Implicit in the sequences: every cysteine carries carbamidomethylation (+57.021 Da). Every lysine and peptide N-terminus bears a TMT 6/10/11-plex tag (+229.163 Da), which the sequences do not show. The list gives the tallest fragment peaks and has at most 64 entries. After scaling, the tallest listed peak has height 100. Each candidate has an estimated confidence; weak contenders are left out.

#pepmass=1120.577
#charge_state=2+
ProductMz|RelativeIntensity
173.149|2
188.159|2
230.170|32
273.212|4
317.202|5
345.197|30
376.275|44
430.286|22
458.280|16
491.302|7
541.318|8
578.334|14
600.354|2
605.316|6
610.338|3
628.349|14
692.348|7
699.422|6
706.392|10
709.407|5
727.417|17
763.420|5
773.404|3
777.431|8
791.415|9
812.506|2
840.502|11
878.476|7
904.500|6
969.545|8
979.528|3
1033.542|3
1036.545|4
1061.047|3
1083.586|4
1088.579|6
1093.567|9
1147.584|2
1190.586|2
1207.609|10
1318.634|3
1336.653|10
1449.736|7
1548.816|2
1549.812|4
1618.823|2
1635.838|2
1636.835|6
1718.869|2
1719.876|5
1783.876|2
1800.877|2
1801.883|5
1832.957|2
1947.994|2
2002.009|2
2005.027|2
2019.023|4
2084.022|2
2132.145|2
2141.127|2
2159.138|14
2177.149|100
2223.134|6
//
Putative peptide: DLM[Oxidation]SVIENGGTTAQSDK, probability 50% / DIM[Oxidation]SVIENGGTTAQSDK, probability 50%
Observed mass: 2239.139 Da
Peaks accounted for (best match): 376.28 y1 | 491.30 y2 | 578.33 y3 | 706.39 y4 | 777.43 y5 | 878.48 y6 | 979.53 y7 | 1036.55 y8 | 1093.57 y9 | 1207.61 y10 | 1336.65 y11 | 1449.74 y12 | 1548.82 y13 | 1635.84 y14 | 345.20 b1 | 458.28 b2 | 605.32 b3 | 692.35 b4 | 791.42 b5 | 904.50 b6 | 1033.54 b7 | 1147.58 b8 | 1190.59 y10-NH3 | 1318.63 y11-H2O | 1618.82 y14-NH3 | 1718.87 y15-CH4SO | 541.32 b3-CH4SO | 628.35 b4-CH4SO | 727.42 b5-CH4SO | 773.40 b5-H2O | 840.50 b6-CH4SO | 969.55 b7-CH4SO | 1083.59 b8-CH4SO | 1800.88 b16-CH4SO | 317.20 a1 | 430.29 a2 | 763.42 a5 | 1088.58 precursor-CH4SO++ | 230.17 intact tag

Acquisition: Sample origin: Staphylococcus aureus. Sample conditions: tmt mix: ticagrelor doses and temperatures (2D thermal proteome profiling). Protease used: trypsin. MS/MS acquired on Q Exactive.